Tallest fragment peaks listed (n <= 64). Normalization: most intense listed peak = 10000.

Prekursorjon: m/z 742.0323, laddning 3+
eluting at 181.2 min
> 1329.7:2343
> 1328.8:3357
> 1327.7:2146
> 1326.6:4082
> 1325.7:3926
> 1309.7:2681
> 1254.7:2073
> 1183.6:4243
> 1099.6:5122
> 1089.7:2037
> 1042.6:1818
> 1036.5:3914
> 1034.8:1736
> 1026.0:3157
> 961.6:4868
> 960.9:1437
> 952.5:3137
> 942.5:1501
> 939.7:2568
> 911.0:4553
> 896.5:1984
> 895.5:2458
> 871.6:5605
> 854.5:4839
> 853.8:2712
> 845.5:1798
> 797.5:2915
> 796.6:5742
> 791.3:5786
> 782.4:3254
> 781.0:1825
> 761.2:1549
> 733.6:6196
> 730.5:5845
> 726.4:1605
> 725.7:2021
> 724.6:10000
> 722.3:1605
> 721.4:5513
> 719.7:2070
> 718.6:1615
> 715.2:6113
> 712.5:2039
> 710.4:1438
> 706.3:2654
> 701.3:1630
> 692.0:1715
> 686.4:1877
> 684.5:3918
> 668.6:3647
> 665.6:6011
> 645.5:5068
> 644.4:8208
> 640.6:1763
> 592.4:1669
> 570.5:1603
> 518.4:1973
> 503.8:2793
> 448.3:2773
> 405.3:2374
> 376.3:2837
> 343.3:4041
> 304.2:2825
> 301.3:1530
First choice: (+229.16)-LPGFPTQDDEVM(+15.99)MLTER [tentative, 60%]; else (+229.16)-LPGFPTQDDEVMM(+15.99)LTER [tentative, 40%]
The fragments leave the site open.
Source protein: Probable ATP-dependent RNA helicase DDX47 (DDX47, Q9H0S4)
Taxon: Homo sapiens
Identified fragments for the leading candidate: {"y2+": 304.2, "y3+": 405.3, "y4+": 518.4, "y6+": 796.6, "y7+": 895.5, "y7++": 448.3, "y9++": 570.5, "y10+": 1254.7, "y11++": 692.0, "y13++": 791.3, "b1+": 343.3, "b4+": 644.4, "b10++": 665.6, "b11++": 715.2, "b15++": 960.9, "b16++": 1026.0, "y8-H2O++": 503.8, "y6+ 13C": 797.5}

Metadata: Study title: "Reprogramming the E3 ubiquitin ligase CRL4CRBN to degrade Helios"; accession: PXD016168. Taxon: Homo sapiens. Experimental condition: run type: fraction series; strain: Jurkat; material: cells; health: T-cell acute lymphoblastic leukemia cell line; time: 4 hours; tmt channels: vehicle (DMSO) x3, ALV1 1 µM, ALV2 1 µM; fraction: 18. The protease used was trypsin. Tandem mass spectra were obtained on Orbitrap Fusion Lumos by means of CID fragmentation. Expect fragment mass errors of up to 0.5 m/z.